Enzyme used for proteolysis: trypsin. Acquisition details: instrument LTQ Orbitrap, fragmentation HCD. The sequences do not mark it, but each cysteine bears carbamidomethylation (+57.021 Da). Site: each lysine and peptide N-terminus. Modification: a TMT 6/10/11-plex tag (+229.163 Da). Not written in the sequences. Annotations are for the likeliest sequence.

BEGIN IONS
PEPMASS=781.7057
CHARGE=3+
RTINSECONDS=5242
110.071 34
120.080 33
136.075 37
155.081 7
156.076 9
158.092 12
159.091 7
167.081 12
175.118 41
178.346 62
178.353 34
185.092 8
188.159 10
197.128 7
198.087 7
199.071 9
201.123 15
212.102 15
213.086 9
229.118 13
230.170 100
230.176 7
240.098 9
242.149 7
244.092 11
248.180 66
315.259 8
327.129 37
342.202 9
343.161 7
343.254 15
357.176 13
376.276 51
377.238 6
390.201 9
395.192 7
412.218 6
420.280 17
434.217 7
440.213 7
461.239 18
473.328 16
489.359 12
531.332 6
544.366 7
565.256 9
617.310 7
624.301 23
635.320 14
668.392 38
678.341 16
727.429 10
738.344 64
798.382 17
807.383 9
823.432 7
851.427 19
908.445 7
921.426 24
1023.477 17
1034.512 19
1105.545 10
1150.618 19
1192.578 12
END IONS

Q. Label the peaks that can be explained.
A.
m/z 175.12: y1 +R
m/z 434.22: y3 +QM
m/z 565.26: y4 +M
m/z 678.34: y5 +L
m/z 807.38: y6 +E
m/z 921.43: y7 +N
m/z 1034.51: y8 +I
m/z 1105.55: y9 +A
m/z 1192.58: y10 +S
m/z 390.20: b1 +C
m/z 461.24: b2 +A
m/z 624.30: b3 +Y
m/z 738.34: b4 +N
m/z 851.43: b5 +I
m/z 908.45: b6 +G
m/z 1023.48: b7 +D
m/z 158.09: y1-NH3
m/z 395.19: y6-H2O++
m/z 823.43: a5
m/z 357.18: int(INE)
m/z 136.08: immonium Y
m/z 230.17: tag ion

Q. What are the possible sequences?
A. CAYNIGDQSAINELMQMR
Posterior probability: 0.99

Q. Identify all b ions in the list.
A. b1, b2, b3, b4, b5, b6 and b7.

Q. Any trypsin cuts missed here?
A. Zero.